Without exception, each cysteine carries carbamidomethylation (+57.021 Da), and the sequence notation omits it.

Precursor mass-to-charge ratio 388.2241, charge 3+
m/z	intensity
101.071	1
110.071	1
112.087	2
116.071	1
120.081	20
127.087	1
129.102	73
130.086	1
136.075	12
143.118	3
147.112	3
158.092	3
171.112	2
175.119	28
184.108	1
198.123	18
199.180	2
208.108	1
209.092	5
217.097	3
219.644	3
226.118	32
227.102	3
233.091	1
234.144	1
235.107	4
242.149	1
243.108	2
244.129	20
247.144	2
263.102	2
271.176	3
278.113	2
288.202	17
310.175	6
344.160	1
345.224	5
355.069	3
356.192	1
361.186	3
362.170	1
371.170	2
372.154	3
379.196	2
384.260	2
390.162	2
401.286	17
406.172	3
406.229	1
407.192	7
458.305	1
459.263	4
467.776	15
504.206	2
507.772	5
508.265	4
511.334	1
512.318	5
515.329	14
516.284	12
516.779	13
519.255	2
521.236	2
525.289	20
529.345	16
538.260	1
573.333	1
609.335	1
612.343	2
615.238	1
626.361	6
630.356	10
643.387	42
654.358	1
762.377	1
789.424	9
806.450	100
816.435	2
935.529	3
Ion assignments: {"y1+": 175.119, "y2+": 288.202, "y3+": 401.286, "y4+": 529.345, "y5+": 643.387, "y6+": 806.450, "y7++": 467.776, "y8++": 525.289, "b6+": 762.377, "y1-NH3+": 158.092, "y2-NH3+": 271.176, "y3-NH3+": 384.260, "y4-H2O+": 511.334, "y4-NH3+": 512.318, "y5-NH3+": 626.361, "y6-NH3+": 789.424, "y7-NH3++": 459.263, "y8-NH3++": 516.779, "int(QL)": 242.149, "int(NQ)": 243.108, "int(N[Deamidated]K)": 244.129, "int(YN)": 278.113, "int(NQL)": 356.192, "int(YNQ)": 406.172, "int(N[Deamidated]KY)": 407.192, "int(YNQL)": 519.255, "int(N[Deamidated]KYN)": 521.236, "Q immonium": 101.071, "R-NH3 immonium": 112.087, "Y immonium": 136.075}
Ranking:
1) IN[Deamidated]KYNQLLR (almost certain)
Formula: C52H87N15O15 | Calculated mass: 1161.6506 Da | Mass error: -0.1 ppm | Share of listed intensity explained: 56% | Bond coverage: 8 of 8 | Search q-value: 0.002 | Residues the ladder does not order: none

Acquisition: Sample conditions: organism: Homo sapiens; material: ancient dental calculus; protein fraction: insoluble (GuHCl). The enzyme used for digestion was trypsin.